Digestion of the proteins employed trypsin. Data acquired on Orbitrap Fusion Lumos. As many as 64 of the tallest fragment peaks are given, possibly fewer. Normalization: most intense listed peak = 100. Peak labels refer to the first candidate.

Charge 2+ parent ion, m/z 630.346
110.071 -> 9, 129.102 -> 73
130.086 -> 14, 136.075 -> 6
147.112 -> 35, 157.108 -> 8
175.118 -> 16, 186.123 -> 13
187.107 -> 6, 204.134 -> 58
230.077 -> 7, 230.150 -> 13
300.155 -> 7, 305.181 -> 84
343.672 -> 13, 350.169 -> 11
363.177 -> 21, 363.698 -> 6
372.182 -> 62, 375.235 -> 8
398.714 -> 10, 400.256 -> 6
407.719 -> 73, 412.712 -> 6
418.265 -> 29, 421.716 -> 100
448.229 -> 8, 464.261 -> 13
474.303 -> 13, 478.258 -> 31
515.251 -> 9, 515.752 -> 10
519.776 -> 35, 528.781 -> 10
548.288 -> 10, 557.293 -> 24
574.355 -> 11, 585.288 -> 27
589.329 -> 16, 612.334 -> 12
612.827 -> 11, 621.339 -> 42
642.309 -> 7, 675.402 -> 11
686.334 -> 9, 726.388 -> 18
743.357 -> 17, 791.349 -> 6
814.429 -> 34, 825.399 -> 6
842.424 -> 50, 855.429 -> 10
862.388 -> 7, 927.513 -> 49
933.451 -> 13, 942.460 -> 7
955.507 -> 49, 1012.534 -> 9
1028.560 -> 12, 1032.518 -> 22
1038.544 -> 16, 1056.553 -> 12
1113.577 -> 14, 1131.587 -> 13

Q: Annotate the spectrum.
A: 147.112: y1 +K | 204.134: y2 +G | 305.181: y3 +T | 418.265: y4 +L | 574.355: y6 +GV | 675.402: y7 +T | 448.229: b3 +RQY | 585.288: b4 +H | 686.334: b5 +T | 343.672: b5^2 | 743.357: b6 +G | 372.182: b6^2 | 842.424: b7 +V | 421.716: b7^2 | 955.507: b8 +L | 478.258: b8^2 | 1056.553: b9 +T | 528.781: b9^2 | 1113.577: b10 +G | 557.293: b10^2 | 129.102: y1-H2O | 130.086: y1-NH3 | 186.123: y2-H2O | 187.107: y2-NH3 | 400.256: y4-H2O | 363.177: b6-H2O^2 | 825.399: b7-NH3 | 412.712: b7-H2O^2 | 1038.544: b9-H2O | 519.776: b9-H2O^2 | 548.288: b10-H2O^2 | 814.429: a7 | 927.513: a8 | 1028.560: a9 | 621.339: precursor-H2O^2 | 110.071: immonium H | 136.075: immonium Y

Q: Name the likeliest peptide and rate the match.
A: RQYHTGVLTGK - 99%

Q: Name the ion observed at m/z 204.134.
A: The peak at m/z 204.134 is assigned to y2, which represents the last 2 residues (GK), charge 1+.